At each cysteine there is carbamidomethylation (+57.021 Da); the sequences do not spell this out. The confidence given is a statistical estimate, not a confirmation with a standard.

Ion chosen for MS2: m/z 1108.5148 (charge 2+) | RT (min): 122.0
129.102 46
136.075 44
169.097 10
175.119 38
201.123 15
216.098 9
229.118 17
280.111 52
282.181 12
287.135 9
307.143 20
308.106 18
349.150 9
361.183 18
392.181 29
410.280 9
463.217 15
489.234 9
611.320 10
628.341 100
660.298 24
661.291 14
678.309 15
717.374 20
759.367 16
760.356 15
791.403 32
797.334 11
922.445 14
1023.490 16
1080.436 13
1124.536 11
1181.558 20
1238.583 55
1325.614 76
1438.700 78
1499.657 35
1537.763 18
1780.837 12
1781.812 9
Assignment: CFKPALPYLDVDMMDICK (90%)
Formula: C98H154N22O28S4; Explained intensity: 28%; Cleavages seen: 5 of 17; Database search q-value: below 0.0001; Observed mass: 2215.015 Da
Peak labels: a2 (280.111), y1-H2O (129.102), imm Y (136.075), y12 (1499.657), y2 (307.143), b6 (717.374), b2 (308.106), y15 (1780.837), internal PAL (282.181), y6 (797.334), internal PYLD (489.234)
Likely interfering peptide: DLYANTVLSGGTTMYPGIADR/2 at m/z 1108.03, with y1 (175.119), b2 (229.118), y3 (361.183), b3 (392.181), b4 (463.217), y6 (628.341), b6 (678.309), y7 (791.403), y8 (922.445), y9 (1023.490), y10 (1124.536), y11 (1181.558), y12 (1238.583), y13 (1325.614), y14 (1438.700), y15 (1537.763)

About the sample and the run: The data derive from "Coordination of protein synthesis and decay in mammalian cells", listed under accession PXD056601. Biological source: Mus musculus. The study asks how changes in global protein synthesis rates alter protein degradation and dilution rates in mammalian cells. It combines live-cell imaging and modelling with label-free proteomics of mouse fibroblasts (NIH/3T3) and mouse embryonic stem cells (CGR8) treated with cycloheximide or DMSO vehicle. The proteins were cleaved with trypsin. The instrument in this experiment was Orbitrap Exploris 480; ions were fragmented by HCD.